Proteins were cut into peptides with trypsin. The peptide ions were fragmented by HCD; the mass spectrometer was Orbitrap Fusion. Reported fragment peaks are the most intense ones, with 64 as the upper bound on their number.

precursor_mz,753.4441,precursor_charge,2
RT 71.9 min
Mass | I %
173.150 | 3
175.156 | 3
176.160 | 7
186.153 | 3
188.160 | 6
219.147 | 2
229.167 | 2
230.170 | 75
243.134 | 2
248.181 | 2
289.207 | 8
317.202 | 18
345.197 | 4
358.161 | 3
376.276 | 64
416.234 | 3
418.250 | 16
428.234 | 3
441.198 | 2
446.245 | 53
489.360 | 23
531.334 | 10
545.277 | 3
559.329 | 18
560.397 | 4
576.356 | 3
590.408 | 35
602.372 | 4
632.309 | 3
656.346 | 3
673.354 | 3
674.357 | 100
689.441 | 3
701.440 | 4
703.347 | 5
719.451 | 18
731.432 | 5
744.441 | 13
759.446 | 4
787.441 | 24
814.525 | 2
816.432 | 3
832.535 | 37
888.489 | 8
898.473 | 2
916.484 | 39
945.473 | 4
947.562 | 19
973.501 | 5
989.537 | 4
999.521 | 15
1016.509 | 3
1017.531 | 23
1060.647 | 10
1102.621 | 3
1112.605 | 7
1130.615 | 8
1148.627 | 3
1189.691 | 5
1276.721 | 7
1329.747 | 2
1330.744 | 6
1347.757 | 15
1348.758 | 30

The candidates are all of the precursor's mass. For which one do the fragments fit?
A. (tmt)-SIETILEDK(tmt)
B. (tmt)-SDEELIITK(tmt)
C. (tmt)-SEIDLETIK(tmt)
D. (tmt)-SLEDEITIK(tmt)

C, peptide (tmt)-SEIDLETIK(tmt).

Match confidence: 0.99
Fragment assignments: {"230.170": "tag ion", "243.134": "int(EI)", "289.207": "a1", "317.202": "b1", "358.161": "int(EID)", "376.276": "y1", "418.250": "a2", "428.234": "b2-H2O", "446.245": "b2", "489.360": "y2", "531.334": "a3", "559.329": "b3", "590.408": "y3", "656.346": "b4-H2O", "674.357": "b4", "701.440": "y4-H2O", "719.451": "y4", "744.441": "precursor-H2O 2+", "759.446": "a5", "787.441": "b5", "814.525": "y5-H2O", "832.535": "y5", "888.489": "a6", "898.473": "b6-H2O", "916.484": "b6", "947.562": "y6", "989.537": "a7", "999.521": "b7-H2O", "1017.531": "b7", "1060.647": "y7", "1102.621": "a8", "1112.605": "b8-H2O", "1130.615": "b8", "1189.691": "y8"}